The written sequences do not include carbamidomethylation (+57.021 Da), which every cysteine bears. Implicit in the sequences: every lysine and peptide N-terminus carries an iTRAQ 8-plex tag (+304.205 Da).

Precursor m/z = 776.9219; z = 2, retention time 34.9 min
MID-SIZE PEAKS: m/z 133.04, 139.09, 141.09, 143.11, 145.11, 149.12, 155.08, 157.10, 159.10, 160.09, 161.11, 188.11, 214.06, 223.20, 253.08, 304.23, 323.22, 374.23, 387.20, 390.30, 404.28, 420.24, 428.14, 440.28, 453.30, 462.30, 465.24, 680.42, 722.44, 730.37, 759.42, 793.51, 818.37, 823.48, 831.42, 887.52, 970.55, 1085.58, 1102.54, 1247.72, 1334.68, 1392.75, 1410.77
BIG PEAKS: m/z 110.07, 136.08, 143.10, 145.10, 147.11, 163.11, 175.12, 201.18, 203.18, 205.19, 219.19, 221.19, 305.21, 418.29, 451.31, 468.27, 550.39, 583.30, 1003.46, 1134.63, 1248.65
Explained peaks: y1 +K (451.31) | y2 +V (550.39) | y4 +GD (722.44) | y5 +T (823.48) | y6 +F (970.55) | y7 +D (1085.58) | b1 +Y (468.27) | b2 +D (583.30) | b3 +F (730.37) | b4 +T (831.42) | b6 +GD (1003.46) | b7 +V (1102.54) | a1 (440.28) | imm. Y (136.08) | intact tag (305.21)
Plausible peptides: {"YDFTGDVK": "very strong"}
Precursor mass error: -6.6 ppm
Explained intensity: 24%
Bond coverage: 6 of 7
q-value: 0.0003
Precursor neutral mass: 1551.829 Da
Order taken from the database: G5-D6

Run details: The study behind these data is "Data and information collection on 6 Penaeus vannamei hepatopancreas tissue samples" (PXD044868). This sample is of Penaeus vannamei origin. Sample details: material: hepatopancreas; treatment: white spot syndrome virus infection; time: 12 h post infection. The enzyme used for digestion was trypsin. Mass spectrometer used: Q Exactive HF.